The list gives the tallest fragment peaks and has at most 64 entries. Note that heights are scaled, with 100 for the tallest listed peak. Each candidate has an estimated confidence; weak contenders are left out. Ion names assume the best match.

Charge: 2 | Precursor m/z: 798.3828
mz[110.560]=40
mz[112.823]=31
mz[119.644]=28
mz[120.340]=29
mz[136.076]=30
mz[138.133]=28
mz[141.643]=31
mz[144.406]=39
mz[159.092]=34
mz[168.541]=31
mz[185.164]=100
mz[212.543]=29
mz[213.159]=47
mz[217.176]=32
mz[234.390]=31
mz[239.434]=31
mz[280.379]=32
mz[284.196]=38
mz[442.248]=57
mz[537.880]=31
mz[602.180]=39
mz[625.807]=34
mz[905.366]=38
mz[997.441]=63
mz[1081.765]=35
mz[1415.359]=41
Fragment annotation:
m/z 997.441: y8
m/z 213.159: b2 +IV
m/z 284.196: b3 +A
m/z 185.164: a2
m/z 136.076: immonium Y
m/z 159.092: immonium W
Proposed sequence: IVAEWSDYDQEIK
Certainty: 90%
Monoisotopic mass: 1594.7515 Da
Precursor error: -0.3 ppm
Bond coverage: 3 of 12
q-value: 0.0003
From protein: UDP-glucose ceramide glucosyltransferase-like 1 (UGGT1, A0A671YMB6)
Protein's organism: Sparus aurata
Observed mass: 1594.751 Da
Order taken from the database: I1-V2, E4-W5, S6-K13

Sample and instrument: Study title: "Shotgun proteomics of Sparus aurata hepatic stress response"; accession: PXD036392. Species of origin: Sparus aurata. Experimental condition: material: liver; trial: hypoxia; time: 48 h. The digest was prepared with trypsin. The instrument in this experiment was Q Exactive.